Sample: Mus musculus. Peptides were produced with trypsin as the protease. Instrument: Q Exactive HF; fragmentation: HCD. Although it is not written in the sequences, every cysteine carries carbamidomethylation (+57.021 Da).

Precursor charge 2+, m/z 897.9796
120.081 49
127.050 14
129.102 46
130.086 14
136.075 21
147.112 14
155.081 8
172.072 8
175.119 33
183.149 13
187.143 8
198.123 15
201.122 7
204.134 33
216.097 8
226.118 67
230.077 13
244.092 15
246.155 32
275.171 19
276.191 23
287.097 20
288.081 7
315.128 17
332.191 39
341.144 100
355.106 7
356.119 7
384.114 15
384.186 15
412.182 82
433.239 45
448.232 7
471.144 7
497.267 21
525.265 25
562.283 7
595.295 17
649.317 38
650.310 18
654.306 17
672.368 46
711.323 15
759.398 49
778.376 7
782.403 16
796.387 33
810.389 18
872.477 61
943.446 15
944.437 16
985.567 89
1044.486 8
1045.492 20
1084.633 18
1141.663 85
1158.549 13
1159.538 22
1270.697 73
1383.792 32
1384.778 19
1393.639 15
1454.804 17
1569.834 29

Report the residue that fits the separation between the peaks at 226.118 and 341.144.
The gap comes to 115.026. The residue that fits is aspartate (D), residue mass 115.027.

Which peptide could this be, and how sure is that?
PQDALEGVILSPSLEAR (99%)

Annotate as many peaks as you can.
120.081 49 none
127.050 14 none
129.102 46 none
130.086 14 none
136.075 21 none
147.112 14 none
155.081 8 none
172.072 8 none
175.119 33 y1
183.149 13 none
187.143 8 none
198.123 15 a2
201.122 7 internal-LS
204.134 33 none
216.097 8 internal-QD-28
226.118 67 b2
230.077 13 none
244.092 15 internal-QD
246.155 32 y2
275.171 19 none
276.191 23 none
287.097 20 none
288.081 7 none
315.128 17 internal-QDA
332.191 39 none
341.144 100 b3
355.106 7 none
356.119 7 none
384.114 15 none
384.186 15 a4
412.182 82 b4
433.239 45 none
448.232 7 none
471.144 7 none
497.267 21 a5
525.265 25 b5
562.283 7 none
595.295 17 none
649.317 38 none
650.310 18 none
654.306 17 b6
672.368 46 y6
711.323 15 b7
759.398 49 y7
778.376 7 none
782.403 16 a8
796.387 33 none
810.389 18 b8
872.477 61 y8
943.446 15 none
944.437 16 none
985.567 89 y9
1044.486 8 none
1045.492 20 none
1084.633 18 y10
1141.663 85 y11
1158.549 13 none
1159.538 22 none
1270.697 73 y12
1383.792 32 y13
1384.778 19 none
1393.639 15 none
1454.804 17 y14
1569.834 29 y15